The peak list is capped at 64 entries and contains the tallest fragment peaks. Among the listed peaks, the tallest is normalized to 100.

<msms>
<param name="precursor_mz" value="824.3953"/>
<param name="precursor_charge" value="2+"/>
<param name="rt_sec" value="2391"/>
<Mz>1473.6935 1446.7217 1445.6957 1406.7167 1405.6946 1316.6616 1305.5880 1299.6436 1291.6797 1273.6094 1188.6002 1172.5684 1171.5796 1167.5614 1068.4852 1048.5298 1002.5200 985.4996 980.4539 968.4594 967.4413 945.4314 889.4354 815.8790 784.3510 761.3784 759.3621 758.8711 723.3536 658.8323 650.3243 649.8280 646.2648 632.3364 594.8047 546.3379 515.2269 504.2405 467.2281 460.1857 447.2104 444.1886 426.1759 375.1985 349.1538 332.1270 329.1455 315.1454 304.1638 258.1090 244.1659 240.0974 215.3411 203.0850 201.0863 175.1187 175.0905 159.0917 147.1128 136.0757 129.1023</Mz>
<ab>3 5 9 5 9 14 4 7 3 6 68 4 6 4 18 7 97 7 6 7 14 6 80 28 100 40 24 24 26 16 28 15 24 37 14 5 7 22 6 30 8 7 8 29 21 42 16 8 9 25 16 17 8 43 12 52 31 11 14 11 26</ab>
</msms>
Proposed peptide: MAEQWLQEKEAER
Probability correct: 0.99
Not ruled out: none close
Modified residues: none; Chemical formula: C70H110N20O24S; Share of listed intensity explained: 73%; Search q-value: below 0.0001; Observed mass: 1646.776 Da; Residues the ladder does not order: none
Annotation: {"159.09": "imm W", "175.09": "a2", "175.12": "y1", "201.09": "internal-AE", "203.09": "b2", "240.10": "internal-EQ-18", "258.11": "internal-EQ", "304.16": "y2", "315.15": "internal-QW", "329.15": "internal-AEQ", "332.13": "b3", "375.20": "y3", "426.18": "internal-EQW-18", "444.19": "internal-EQW", "460.19": "b4", "504.24": "y4", "515.23": "internal-AEQW", "594.80": "y9^2+", "632.34": "y5", "646.26": "b5", "649.83": "y10-18^2+", "650.32": "y10-17^2+", "658.83": "y10^2+", "723.35": "y11^2+", "758.87": "y12^2+", "761.38": "y6", "815.88": "p-17^2+", "889.44": "y7", "985.50": "y8-17", "1002.52": "y8", "1171.58": "y9-17", "1188.60": "y9", "1299.64": "y10-17", "1316.66": "y10", "1445.70": "y11"}

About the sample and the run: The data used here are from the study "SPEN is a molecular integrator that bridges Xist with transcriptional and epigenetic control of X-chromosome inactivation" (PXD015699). Organism: Mus musculus. Sample details: material: nuclear extract; extract: GFP-trap immunoprecipitate. The digest was prepared with trypsin. Mass spectrometer Q Exactive HF-X, fragmentation HCD.